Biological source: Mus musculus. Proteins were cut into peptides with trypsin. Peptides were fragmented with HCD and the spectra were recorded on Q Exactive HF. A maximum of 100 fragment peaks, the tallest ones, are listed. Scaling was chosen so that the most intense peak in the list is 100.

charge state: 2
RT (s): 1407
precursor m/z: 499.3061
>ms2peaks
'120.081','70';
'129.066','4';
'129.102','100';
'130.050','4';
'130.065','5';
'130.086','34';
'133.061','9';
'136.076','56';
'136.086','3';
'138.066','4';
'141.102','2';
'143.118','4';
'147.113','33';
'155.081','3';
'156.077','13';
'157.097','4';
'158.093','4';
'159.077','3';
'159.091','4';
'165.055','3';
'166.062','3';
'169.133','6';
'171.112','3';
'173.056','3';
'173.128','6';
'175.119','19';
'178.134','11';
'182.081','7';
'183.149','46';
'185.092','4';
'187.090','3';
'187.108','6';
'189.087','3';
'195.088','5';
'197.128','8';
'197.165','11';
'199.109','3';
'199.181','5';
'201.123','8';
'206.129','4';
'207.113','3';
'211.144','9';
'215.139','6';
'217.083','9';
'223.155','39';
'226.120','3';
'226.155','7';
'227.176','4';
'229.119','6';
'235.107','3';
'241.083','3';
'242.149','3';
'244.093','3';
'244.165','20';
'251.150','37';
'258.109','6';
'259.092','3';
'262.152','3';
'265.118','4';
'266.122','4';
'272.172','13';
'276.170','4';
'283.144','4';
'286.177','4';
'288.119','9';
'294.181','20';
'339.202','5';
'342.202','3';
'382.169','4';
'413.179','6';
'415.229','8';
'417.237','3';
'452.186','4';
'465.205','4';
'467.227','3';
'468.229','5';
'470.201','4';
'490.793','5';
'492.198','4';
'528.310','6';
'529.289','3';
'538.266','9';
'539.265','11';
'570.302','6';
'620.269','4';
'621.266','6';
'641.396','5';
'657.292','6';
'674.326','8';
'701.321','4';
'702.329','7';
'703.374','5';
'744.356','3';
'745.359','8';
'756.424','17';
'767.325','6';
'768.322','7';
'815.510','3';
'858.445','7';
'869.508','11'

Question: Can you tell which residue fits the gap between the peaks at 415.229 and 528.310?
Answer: The interval measures 113.081 and matches leucine or isoleucine (L/I), residue mass 113.084.

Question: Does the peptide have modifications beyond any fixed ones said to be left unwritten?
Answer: The answer is no.

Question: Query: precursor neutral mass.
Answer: The expression (m/z − 1.00728) × 2 evaluates to 996.598 Da.

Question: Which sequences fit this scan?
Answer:
#1 KLDLLGNPK, 0.99

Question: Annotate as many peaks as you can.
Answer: y1 at 147.113, y2 at 244.165, y4 at 415.229, y5 at 528.310, y6 at 641.396, y7 at 756.424, y8 at 869.508, y1-H2O at 129.102, y1-NH3 at 130.086, y2-H2O at 226.155, b3-H2O at 339.202, precursor-NH3^2+ at 490.793

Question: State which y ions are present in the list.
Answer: y1, y2, y4, y5, y6, y7 and y8.

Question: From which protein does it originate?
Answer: Carboxylesterase 1D (Ces1d, Q8VCT4), residues 304 to 312.

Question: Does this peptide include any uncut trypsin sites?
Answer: It contains 1, located after K1.